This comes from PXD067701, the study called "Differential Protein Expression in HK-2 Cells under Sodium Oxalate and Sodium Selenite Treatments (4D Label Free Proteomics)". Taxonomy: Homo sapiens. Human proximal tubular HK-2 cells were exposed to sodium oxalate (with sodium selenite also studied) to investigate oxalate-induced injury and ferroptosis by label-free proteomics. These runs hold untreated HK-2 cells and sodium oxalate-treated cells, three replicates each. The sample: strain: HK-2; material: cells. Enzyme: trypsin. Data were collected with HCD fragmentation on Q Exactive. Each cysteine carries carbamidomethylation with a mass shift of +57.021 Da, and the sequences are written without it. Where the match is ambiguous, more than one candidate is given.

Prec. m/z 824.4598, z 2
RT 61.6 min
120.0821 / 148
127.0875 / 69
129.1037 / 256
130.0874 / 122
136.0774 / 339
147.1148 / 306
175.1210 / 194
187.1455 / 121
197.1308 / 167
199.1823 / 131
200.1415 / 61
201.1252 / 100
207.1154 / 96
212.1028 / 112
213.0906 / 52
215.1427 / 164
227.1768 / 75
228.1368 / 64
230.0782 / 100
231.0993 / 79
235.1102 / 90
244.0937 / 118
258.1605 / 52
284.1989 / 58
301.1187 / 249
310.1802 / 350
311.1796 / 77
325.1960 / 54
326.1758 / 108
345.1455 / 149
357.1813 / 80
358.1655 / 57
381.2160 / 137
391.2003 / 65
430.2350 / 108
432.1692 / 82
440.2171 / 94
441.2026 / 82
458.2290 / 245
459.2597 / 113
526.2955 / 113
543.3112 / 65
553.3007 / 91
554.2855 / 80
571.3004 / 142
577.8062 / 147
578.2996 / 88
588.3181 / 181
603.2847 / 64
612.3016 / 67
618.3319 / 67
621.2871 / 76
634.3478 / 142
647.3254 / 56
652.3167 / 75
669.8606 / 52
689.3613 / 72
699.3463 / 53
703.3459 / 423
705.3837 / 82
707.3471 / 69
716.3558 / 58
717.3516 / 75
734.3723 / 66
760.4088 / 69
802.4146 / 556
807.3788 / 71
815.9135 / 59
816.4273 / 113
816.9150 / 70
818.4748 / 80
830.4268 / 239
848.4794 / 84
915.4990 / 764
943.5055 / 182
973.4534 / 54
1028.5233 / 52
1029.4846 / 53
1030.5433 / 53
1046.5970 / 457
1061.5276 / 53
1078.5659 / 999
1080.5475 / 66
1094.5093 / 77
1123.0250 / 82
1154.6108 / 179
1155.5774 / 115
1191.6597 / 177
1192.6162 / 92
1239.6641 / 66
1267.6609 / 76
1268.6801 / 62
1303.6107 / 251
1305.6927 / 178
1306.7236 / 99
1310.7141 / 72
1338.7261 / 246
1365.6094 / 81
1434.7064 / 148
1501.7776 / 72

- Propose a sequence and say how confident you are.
  SFLNRPDLPNLAYK
Posterior probability: 0.99
Next best: nothing close

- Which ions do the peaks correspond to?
  120.08 imm. F, 129.10 y1-H2O, 130.09 y1-NH3, 136.08 imm. Y, 147.11 y1, 207.12 a2, 235.11 b2, 310.18 y2, 326.18 internal-PDL, 381.22 y3, 440.22 internal-DLPN, 577.81 b10++, 618.33 b5, 634.35 b11++, 669.86 b12++, 705.38 y6, 818.47 y7, 830.43 b7, 915.50 y8-H2O, 943.51 b8, 1030.54 y9, 1154.61 b10, 1267.66 b11, 1338.73 b12, 1501.78 b13

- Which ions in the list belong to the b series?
  b2, b5, b7, b8, b10, b11, b12 and b13.

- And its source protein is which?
  Palmitoyl-protein thioesterase ABHD10, mitochondrial (ABHD10, Q9NUJ1), residues 56 to 69.

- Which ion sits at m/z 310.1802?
  m/z 310.1802 represents y2, namely the last 2 residues (YK), charge 1+.